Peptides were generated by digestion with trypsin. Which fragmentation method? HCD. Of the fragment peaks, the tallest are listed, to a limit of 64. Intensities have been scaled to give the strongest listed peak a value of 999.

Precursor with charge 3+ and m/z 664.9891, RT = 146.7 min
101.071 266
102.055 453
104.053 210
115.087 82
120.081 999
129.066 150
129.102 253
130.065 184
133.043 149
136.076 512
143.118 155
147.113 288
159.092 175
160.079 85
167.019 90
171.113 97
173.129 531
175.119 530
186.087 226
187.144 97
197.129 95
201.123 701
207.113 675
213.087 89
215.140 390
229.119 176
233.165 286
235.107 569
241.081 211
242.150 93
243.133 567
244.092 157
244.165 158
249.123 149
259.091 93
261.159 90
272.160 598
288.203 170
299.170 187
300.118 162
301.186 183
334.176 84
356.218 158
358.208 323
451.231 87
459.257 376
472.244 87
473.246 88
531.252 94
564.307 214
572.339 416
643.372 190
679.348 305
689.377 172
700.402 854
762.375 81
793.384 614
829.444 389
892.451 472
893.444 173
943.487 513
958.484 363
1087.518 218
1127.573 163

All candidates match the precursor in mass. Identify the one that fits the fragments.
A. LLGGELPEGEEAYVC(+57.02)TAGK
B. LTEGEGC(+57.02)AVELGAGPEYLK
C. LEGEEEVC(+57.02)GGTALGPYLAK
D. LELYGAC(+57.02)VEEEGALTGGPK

Option D.

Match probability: 90%
Marked peaks: immonium E = 102.06 | y(1)-H2O = 129.10 | immonium C(cam) = 133.04 | immonium Y = 136.08 | y(1) = 147.11 | a(2) = 215.14 | int(GAL) = 242.15 | b(2) = 243.13 | y(2) = 244.17 | int(LTG) = 272.16 | y(3) = 301.19 | int(LYG) = 334.18 | b(3) = 356.22 | y(4) = 358.21 | y(5) = 459.26 | y(6) = 572.34 | y(7) = 643.37 | y(8) = 700.40 | y(9) = 829.44 | y(10) = 958.48 | y(11) = 1087.52